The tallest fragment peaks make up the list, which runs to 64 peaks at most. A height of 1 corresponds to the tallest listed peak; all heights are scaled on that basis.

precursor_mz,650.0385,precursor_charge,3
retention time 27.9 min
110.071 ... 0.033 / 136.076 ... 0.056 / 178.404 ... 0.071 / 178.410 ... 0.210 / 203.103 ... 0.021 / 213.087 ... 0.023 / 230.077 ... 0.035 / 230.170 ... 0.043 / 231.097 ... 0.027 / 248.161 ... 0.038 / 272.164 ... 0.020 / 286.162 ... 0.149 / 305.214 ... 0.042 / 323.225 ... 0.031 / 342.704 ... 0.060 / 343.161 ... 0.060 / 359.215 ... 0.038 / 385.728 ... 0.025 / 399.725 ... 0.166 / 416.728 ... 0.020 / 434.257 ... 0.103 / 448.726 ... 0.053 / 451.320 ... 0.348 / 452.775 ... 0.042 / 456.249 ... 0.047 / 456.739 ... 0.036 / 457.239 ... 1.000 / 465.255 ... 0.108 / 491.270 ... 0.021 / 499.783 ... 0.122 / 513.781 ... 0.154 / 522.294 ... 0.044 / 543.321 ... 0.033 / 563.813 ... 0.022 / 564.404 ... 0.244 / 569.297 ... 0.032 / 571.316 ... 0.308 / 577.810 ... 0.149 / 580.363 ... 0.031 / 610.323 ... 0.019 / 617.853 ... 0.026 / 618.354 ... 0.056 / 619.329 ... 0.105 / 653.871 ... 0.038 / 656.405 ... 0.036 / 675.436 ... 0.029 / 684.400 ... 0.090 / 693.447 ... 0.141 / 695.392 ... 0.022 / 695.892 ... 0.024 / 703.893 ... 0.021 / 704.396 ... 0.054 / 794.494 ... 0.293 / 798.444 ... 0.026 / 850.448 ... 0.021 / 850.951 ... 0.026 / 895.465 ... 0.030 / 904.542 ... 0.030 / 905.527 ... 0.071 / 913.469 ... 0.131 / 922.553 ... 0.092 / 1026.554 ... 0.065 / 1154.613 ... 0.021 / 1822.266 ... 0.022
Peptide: (+304.21)-EHINDLQTELK(+304.21)
Probability: 0.99
Alternatives: n/a
Chemical formula: C73[13C]14H144N18[15N]4O27
Explained intensity: 77%
Bonds covered: 10 of 10
Identified fragments: Imm-H 110.071, int TE-CO 203.103, int TE-H2O 213.087, int ND 230.077, int TE 231.097, b2(2+) 286.162, tag ion 305.214, b3(2+) 342.704, int IND 343.161, b4(2+) 399.725, b1 434.257, b5-NH3(2+) 448.726, y1 451.320, y5-H2O(2+) 452.775, int INDL 456.249, b5(2+) 457.239, b6(2+) 513.781, a2 543.321, y2 564.404, b7-NH3(2+) 569.297, b2 571.316, b7(2+) 577.810, b8-H2O(2+) 619.329, a3 656.405, y3-H2O 675.436, b3 684.400, y3 693.447, y4 794.494, b4 798.444, b5-H2O 895.465, y5-H2O 904.542, y5-NH3 905.527, b5 913.469, y5 922.553, b6 1026.554, b7 1154.613

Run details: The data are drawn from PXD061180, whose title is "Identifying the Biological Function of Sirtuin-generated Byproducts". The biological source of the sample is Homo sapiens. Recorded for this sample: strain: HCT116; material: cell lysate; extract: soluble fraction after 48-58 °C heat gradient; multiplexed treatments: water control, O-acetyl-ADP-ribose, ADP-ribose, nicotinamide, NAD, AMP (1 mM each). The enzyme used for digestion was trypsin. Instrument: Orbitrap Fusion Lumos; fragmentation: HCD.